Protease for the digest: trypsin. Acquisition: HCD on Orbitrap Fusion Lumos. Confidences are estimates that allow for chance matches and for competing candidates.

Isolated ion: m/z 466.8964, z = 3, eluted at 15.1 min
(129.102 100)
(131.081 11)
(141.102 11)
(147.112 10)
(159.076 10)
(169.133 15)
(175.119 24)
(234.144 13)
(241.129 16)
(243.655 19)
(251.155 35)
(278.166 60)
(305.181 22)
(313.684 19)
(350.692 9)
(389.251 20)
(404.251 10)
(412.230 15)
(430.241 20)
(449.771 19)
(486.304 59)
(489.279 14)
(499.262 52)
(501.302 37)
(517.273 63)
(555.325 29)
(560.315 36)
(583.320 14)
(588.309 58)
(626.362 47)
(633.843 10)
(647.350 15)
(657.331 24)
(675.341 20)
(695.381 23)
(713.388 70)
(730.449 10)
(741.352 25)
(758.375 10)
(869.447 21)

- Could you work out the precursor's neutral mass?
  The calculation (m/z − 1.00728) × 3 returns 1397.667 Da.

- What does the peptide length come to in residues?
  It contains 13 residues.

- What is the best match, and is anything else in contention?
  RTATSASAS(+79.97)PTLR
Confidence in the match: confident

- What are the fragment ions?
  713.388,y7-H3PO4
517.273,b5
278.166,y5-H3PO4++
486.304,y4
588.309,b6
499.262,b5-H2O
626.362,y6-H3PO4
560.315,a6
555.325,y5-H3PO4
175.119,y1
657.331,b7-H2O
675.341,b7
430.241,b4
389.251,y3
313.684,y6-H3PO4++
243.655,y4++
241.129,b2-NH3
647.350,a7
412.230,b4-H2O
489.279,a5
131.081,int SA-CO
159.076,int SA

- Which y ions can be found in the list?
  y1, y3 and y4.

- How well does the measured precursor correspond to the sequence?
  m/z calculated: 466.8961. Resulting error: +0.7 ppm.